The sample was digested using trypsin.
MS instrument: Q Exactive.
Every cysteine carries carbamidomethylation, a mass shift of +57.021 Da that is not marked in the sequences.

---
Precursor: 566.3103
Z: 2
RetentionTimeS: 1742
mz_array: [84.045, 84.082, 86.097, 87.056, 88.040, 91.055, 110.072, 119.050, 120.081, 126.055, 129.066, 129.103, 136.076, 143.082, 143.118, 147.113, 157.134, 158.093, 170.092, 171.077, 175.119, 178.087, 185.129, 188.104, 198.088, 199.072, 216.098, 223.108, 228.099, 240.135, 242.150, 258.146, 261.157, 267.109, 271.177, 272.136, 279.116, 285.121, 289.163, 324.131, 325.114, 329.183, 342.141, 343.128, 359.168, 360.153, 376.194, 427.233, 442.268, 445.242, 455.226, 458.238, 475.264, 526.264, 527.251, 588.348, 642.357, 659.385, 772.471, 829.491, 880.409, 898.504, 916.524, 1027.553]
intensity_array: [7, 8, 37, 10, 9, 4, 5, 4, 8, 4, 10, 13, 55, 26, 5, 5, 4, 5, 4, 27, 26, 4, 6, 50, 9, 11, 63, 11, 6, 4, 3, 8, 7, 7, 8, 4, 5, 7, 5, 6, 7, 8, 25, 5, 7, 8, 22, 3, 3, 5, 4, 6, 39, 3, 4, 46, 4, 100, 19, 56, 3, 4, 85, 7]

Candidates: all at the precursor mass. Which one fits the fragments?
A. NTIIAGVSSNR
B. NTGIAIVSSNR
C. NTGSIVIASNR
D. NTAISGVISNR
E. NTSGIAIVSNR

Option E.

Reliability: 0.99
Ions assigned: 659.385 = y6 | 916.524 = y9 | 216.098 = b2 | 829.491 = y8 | 188.104 = a2 | 588.348 = y5 | 475.264 = y4 | 86.097 = L/I immonium | 175.119 = y1 | 342.141 = b4-H2O | 376.194 = y3 | 772.471 = y7 | 199.072 = b2-NH3 | 87.056 = a1 | 198.088 = b2-H2O | 360.153 = b4 | 329.183 = internal SGIA | 258.146 = internal SGI | 359.168 = y3-NH3 | 285.121 = b3-H2O | 458.238 = y4-NH3 | 185.129 = internal IA | 289.163 = y2 | 158.093 = y1-NH3 | 343.128 = b4-NH3 | 272.136 = y2-NH3 | 157.134 = internal IA-CO | 527.251 = b6-NH3 | 898.504 = y9-H2O | 455.226 = b5-H2O | 642.357 = y6-NH3 | 240.135 = internal SGI-H2O | 242.150 = internal GIA | 526.264 = b6-H2O